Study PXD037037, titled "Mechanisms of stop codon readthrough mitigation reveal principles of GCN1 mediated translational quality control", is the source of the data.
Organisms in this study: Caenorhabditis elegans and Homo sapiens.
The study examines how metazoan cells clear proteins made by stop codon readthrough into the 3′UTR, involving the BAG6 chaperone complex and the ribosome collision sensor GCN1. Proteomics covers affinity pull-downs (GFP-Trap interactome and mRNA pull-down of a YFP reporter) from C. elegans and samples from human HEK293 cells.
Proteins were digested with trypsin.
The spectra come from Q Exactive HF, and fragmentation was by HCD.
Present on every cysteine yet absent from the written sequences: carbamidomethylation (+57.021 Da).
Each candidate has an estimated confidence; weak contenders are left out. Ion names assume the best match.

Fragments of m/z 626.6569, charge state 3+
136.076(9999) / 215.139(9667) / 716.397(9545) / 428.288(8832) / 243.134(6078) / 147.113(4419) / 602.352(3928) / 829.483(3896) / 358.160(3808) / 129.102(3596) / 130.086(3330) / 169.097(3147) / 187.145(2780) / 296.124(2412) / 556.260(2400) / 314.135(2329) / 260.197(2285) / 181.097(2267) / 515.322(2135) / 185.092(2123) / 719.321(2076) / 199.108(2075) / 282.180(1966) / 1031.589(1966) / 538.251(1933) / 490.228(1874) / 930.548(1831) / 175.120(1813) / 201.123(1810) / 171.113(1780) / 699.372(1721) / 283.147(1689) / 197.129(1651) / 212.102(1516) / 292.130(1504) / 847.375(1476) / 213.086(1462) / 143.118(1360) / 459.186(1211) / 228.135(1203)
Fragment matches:
y1-H2O: 129.102
y1-NH3: 130.086
immonium Y: 136.076
y1: 147.113
internal PA: 169.097
internal PT-CO: 171.113
internal PT-H2O: 181.097
internal SP: 185.092
internal PT: 199.108
internal DP: 213.086
a2: 215.139
internal IN: 228.135
b2: 243.134
y2: 260.197
internal PAL: 282.180
internal YQ: 292.130
internal DPT-H2O: 296.124
internal DPT: 314.135
b3: 358.160
y4: 428.288
internal PTYQ: 490.228
y5: 515.322
b5-H2O: 538.251
b5: 556.260
y6: 602.352
y7-NH3: 699.372
y7: 716.397
b6: 719.321
y8: 829.483
b7: 847.375
y10: 1031.589
Ranking:
1. LEDPTYQTTINSSPALK (near certain)
Modifications: none
Chemical formula: C82H132N20O30
Monoisotopic mass: 1876.9418 Da
Precursor error: +3.7 ppm
Explained intensity: 87%
Backbone bonds with an ion: 12 of 16
From protein: Peptidase_M13_N domain-containing protein (nep-17, O45569)
Protein positions: 919-935
Residues the ladder does not order: L1-E2, P4-T5, P14-A15